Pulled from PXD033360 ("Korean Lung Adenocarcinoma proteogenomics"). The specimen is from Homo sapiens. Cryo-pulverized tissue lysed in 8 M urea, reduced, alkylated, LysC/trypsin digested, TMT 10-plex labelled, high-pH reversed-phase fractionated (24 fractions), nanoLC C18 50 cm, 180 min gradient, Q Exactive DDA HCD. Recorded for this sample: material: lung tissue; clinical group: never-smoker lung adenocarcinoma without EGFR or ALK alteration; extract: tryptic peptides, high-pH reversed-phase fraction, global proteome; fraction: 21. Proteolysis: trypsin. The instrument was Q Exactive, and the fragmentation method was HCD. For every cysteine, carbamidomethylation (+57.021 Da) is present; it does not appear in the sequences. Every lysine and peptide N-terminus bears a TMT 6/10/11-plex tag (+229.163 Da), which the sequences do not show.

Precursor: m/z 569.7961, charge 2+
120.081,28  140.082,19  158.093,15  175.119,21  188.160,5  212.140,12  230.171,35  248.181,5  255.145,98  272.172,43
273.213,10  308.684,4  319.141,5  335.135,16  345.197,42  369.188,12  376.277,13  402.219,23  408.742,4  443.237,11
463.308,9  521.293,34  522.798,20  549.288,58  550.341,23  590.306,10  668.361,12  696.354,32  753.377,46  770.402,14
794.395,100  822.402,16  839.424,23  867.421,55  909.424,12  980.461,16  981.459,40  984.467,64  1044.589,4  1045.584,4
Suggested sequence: DGFFGNPR (0.99)
PTMs: only the fixed ones; Molecular formula: C49[13C]4H76N13[15N]O14; Residues whose order the peaks leave open: none
Explained peaks:
- 120.081: F immonium
- 158.093: y1-17
- 175.119: y1
- 230.171: whole tag
- 255.145: y2-17
- 272.172: y2
- 319.141: int. FGN
- 345.197: b1
- 369.188: y6^2
- 402.219: b2
- 443.237: y4
- 521.293: a3
- 549.288: b3
- 590.306: y5
- 668.361: a4
- 696.354: b4
- 753.377: b5
- 794.395: y7
- 839.424: a6
- 867.421: b6